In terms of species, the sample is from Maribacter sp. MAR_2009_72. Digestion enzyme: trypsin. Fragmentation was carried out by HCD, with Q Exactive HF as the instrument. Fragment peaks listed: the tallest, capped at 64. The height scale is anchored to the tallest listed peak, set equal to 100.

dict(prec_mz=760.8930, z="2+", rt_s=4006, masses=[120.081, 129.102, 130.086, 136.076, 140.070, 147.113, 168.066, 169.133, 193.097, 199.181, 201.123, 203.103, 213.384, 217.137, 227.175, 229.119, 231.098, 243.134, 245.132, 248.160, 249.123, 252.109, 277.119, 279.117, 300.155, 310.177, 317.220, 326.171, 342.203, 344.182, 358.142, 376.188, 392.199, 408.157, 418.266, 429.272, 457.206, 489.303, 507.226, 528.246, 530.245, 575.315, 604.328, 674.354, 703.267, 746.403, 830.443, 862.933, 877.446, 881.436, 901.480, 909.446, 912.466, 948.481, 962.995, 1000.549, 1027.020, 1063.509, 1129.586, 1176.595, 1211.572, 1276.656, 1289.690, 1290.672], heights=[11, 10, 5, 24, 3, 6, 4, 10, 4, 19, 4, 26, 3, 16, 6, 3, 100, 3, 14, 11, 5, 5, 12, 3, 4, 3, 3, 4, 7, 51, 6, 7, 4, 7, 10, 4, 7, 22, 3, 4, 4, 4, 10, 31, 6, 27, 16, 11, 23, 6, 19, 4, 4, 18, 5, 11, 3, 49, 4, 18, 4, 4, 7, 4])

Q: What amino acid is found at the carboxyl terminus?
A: Lysine [K].

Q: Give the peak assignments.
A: 120.081: Imm-F | 129.102: y1-H2O+ | 130.086: y1-NH3+ | 147.113: y1+ | 201.123: y2-NH3+ | 217.137: a2+ | 245.132: b2+ | 317.220: y3+ | 392.199: b3+ | 674.354: y6+ | 830.443: y8+ | 901.480: y9+ | 1000.549: y10+ | 1129.586: y11+ | 1276.656: y12+

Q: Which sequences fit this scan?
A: IMFEVAGVPMEVAK
Match confidence: 98%
Runners-up: none found
Probably mixed in: TELIDAMAADAGITK/2 at m/z 760.39, with 231.098: b2+ | 248.160: y2+ | 344.182: b3+ | 418.266: y4+ | 489.303: y5+ | 604.328: y6+ | 746.403: y8+ | 877.446: y9+ | 948.481: y10+ | 1063.509: y11+ | 1176.595: y12+